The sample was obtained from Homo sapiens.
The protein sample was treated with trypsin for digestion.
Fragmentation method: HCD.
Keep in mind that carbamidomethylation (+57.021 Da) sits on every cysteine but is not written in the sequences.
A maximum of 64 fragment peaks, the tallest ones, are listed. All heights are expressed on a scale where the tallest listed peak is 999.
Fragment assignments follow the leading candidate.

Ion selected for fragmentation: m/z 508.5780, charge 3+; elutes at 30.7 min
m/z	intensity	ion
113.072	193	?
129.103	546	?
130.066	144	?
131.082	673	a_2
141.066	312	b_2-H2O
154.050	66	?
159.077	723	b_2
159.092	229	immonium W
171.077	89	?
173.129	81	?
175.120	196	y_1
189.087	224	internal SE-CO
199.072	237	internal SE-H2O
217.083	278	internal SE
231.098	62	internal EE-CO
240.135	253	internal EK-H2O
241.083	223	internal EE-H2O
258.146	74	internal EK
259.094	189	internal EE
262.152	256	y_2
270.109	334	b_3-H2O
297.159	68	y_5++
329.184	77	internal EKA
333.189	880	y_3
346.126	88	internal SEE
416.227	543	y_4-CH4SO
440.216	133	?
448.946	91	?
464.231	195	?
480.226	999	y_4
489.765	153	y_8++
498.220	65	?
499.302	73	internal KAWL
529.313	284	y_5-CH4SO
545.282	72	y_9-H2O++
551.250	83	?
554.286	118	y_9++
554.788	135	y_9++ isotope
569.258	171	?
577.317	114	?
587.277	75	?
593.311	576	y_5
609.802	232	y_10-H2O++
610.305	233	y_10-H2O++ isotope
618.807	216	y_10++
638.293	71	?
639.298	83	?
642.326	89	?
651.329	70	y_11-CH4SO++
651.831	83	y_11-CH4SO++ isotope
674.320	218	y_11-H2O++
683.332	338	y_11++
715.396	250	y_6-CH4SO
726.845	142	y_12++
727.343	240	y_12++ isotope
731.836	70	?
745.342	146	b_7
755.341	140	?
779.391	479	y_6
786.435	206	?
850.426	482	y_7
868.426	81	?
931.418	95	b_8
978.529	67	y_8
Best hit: ASEEEKAWLM(ox)ASR
Match confidence: very strong, 99%
Also possible: none
Modified residues: oxidation on M10; Molecular formula: C64H102N18O23S; Monoisotopic mass: 1522.7086 Da; Mass error: +2.3 ppm; Intensity explained: 81%; Bond coverage: 12 of 12; Species: Homo sapiens; Residues the ladder does not order: none